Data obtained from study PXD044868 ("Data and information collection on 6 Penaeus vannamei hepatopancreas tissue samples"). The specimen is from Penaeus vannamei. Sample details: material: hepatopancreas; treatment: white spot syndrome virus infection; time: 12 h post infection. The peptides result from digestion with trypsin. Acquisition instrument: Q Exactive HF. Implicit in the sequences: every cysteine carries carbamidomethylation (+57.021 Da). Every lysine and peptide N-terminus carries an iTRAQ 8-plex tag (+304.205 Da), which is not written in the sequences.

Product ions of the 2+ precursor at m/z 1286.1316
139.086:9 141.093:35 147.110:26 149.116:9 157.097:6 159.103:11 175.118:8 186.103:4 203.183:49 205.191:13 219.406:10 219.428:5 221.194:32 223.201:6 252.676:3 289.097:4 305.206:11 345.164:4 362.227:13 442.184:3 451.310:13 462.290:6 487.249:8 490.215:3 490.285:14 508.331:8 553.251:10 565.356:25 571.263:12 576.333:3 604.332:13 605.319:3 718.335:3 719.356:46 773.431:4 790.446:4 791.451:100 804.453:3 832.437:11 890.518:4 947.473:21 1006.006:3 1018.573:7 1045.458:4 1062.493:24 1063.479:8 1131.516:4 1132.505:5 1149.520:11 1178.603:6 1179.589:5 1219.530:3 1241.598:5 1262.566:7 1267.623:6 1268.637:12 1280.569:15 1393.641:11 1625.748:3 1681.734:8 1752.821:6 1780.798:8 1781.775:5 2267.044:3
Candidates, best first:
1) GQNDIDDSMICAGVPEGGK [99%]
Modified residues: only the fixed ones
Chemical formula: C92[13C]14H175N29[15N]2O38S2
Calculated monoisotopic mass: 2570.2566 Da
Error: -3.1 ppm
Cleavages seen: 16 of 18
Precursor neutral mass: 2570.249 Da
Residues whose order the peaks leave open: A12-G13, P15-E16
Annotated peaks:
139.086 9 ?
141.093 35 ?
147.110 26 ?
149.116 9 ?
157.097 6 GV internal
159.103 11 ?
175.118 8 ?
186.103 4 ?
203.183 49 ?
205.191 13 ?
219.406 10 ?
219.428 5 ?
221.194 32 ?
223.201 6 ?
252.676 3 ?
289.097 4 ?
305.206 11 ?
345.164 4 ?
362.227 13 b1
442.184 3 ?
451.310 13 y1
462.290 6 a2
487.249 8 ?
490.215 3 ?
490.285 14 b2
508.331 8 y2
553.251 10 ?
565.356 25 y3
571.263 12 ?
576.333 3 a3
604.332 13 b3
605.319 3 ?
718.335 3 ?
719.356 46 b4
773.431 4 y5-H2O
790.446 4 ?
791.451 100 y5
804.453 3 ?
832.437 11 b5
890.518 4 y6
947.473 21 b6
1006.006 3 ?
1018.573 7 y8
1045.458 4 b7-NH3
1062.493 24 b7
1063.479 8 ?
1131.516 4 b8-H2O
1132.505 5 b8-NH3
1149.520 11 b8
1178.603 6 y9
1179.589 5 ?
1219.530 3 ?
1241.598 5 ?
1262.566 7 b9-H2O
1267.623 6 ?
1268.637 12 ?
1280.569 15 b9
1393.641 11 b10
1625.748 3 ?
1681.734 8 b13
1752.821 6 ?
1780.798 8 b14
1781.775 5 ?
2267.044 3 ?